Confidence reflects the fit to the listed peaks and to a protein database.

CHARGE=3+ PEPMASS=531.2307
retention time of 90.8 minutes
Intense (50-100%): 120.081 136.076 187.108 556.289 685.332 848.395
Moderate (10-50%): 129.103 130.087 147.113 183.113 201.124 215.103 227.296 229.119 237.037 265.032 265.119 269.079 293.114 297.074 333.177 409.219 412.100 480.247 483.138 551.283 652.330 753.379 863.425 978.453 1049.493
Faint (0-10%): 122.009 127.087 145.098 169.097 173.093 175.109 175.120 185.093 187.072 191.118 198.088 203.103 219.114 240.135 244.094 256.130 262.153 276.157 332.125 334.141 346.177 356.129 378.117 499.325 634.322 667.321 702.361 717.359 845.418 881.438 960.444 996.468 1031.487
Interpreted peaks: imm(F) = 120.081 | y(6) = 652.330 | y(4) = 480.247 | y(5) = 551.283 | y(7) = 753.379 | b(2) = 229.119 | y(3) = 333.177 | a(2) = 201.124 | y(1) = 147.113 | y(1)-H2O = 129.103 | y(10)-H2O = 978.453 | y(9)-H2O = 863.425 | int. DC[Methylthio]FA = 483.138 | y(11)-H2O = 1049.493 | int. DC[Methylthio]F = 412.100 | y(1)-NH3 = 130.087 | int. FAD = 334.141 | b(3) = 378.117 | int. ADG = 244.094 | y(10) = 996.468 | y(9) = 881.438 | y(2) = 276.157 | y(6)-H2O = 634.322
Sequence: IDC[Methylthio]FADGATTAFGEK
Probability correct: 0.99
Molecular formula: C68H102N16O24S2 | Monoisotopic mass: 1590.6694 Da | Precursor error: +0.5 ppm | Bond coverage: 11 of 14 | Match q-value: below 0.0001 | Measured neutral mass: 1590.670 Da

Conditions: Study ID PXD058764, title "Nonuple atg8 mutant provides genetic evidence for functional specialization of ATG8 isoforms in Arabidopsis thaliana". The material is from Arabidopsis thaliana. Proteins were proteolysed with trypsin. Fragmentation by HCD; spectra measured on Orbitrap Exploris 480.